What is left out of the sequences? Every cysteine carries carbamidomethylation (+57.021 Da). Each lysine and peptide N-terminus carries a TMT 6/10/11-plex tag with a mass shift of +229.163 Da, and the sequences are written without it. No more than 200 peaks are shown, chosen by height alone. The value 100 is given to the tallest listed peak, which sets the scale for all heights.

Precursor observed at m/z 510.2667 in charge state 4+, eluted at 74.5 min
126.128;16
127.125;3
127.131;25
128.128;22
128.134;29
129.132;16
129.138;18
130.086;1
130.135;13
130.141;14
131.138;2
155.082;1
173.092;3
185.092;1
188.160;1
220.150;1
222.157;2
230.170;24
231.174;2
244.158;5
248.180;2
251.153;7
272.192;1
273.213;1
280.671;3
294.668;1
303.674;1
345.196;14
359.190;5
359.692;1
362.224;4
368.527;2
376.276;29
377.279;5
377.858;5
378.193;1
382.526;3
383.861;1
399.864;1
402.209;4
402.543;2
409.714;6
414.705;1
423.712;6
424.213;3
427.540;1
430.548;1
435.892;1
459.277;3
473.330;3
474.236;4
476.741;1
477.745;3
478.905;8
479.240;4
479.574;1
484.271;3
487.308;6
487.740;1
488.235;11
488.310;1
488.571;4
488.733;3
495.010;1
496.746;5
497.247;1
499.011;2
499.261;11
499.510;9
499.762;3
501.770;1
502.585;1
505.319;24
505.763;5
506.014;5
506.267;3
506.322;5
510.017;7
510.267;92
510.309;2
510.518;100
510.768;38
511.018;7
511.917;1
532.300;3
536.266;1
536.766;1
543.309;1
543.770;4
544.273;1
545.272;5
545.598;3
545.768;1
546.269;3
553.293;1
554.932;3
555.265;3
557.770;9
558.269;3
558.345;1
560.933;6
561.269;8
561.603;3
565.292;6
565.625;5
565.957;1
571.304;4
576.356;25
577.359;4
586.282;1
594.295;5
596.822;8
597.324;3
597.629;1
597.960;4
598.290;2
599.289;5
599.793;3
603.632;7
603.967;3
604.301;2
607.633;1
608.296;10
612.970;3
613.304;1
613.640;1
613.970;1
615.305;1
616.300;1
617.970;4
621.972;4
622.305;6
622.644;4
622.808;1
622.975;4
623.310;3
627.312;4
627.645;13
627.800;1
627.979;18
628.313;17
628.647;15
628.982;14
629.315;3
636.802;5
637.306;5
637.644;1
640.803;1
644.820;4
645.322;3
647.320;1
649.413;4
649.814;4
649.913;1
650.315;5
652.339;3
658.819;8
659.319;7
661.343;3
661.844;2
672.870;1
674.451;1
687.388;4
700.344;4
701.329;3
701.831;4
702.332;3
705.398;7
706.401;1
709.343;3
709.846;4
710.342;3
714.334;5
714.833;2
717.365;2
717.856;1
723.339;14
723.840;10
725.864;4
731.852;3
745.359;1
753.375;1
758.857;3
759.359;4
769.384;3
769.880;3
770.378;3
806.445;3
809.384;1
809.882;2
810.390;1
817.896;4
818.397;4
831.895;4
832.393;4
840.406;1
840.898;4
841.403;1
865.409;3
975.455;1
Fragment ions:
376.276 → y1
505.319 → y2
576.356 → y3
705.398 → y4
806.445 → y5
532.300 → y7^2
596.822 → y8^2
661.343 → y9^2
725.864 → y10^2
769.384 → y11^2
565.292 → y12^3
345.196 → b1
251.153 → b2^2
294.668 → b3^2
359.190 → b4^2
423.712 → b5^2
975.455 → b6
488.235 → b6^2
377.858 → b7^3
731.852 → b10^2
511.917 → b11^3
831.895 → b12^2
554.932 → b12^3
487.308 → y2-18
244.158 → y2-18^2
558.345 → y3-18
687.388 → y4-18
652.339 → y9-18^2
484.271 → b2-17
571.304 → b3-17
700.344 → b4-17
414.705 → b5-18^2
557.770 → b7-17^2
608.296 → b8-17^2
658.819 → b9-17^2
723.339 → b10-17^2
758.857 → b11-17^2
505.763 → parent-18^4
506.014 → parent-17^4
510.267 → parent^4
230.170 → cleaved tag
126.128 → tag reporter
127.125 → tag reporter
127.131 → tag reporter
128.128 → tag reporter
128.134 → tag reporter
129.132 → tag reporter
129.138 → tag reporter
130.135 → tag reporter
130.141 → tag reporter
131.138 → tag reporter
231.174 → cleaved tag isotope
359.692 → b4^2 isotope
377.279 → y1 isotope
378.193 → b7^3 isotope
424.213 → b5^2 isotope
488.310 → y2-18 isotope
488.733 → b6^2 isotope
506.267 → parent-17^4 isotope
510.518 → parent^4 isotope
510.768 → parent^4 2nd isotope
511.018 → parent^4 3rd isotope
555.265 → b12^3 isotope
558.269 → b7-17^2 isotope
565.625 → y12^3 isotope
565.957 → y12^3 2nd isotope
577.359 → y3 isotope
597.324 → y8^2 isotope
659.319 → b9-17^2 isotope
661.844 → y9^2 isotope
706.401 → y4 isotope
723.840 → b10-17^2 isotope
759.359 → b11-17^2 isotope
769.880 → y11^2 isotope
770.378 → y11^2 2nd isotope
832.393 → b12^2 isotope
Proposed peptides:
#1 DRSEEERTTEAEK - confident, 99%
PTMs: only the fixed ones
Calculated monoisotopic mass: 2037.0380 Da
Explained intensity: 65%
Bonds covered: 12 of 12
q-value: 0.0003
Protein's organism: Homo sapiens

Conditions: Organism(s): Homo sapiens. Experimental condition: material: lung tissue; clinical group: never-smoker lung adenocarcinoma without EGFR or ALK alteration; extract: tryptic peptides, high-pH reversed-phase fraction, global proteome; fraction: 22. Digestion enzyme: trypsin. Setup: Q Exactive, HCD.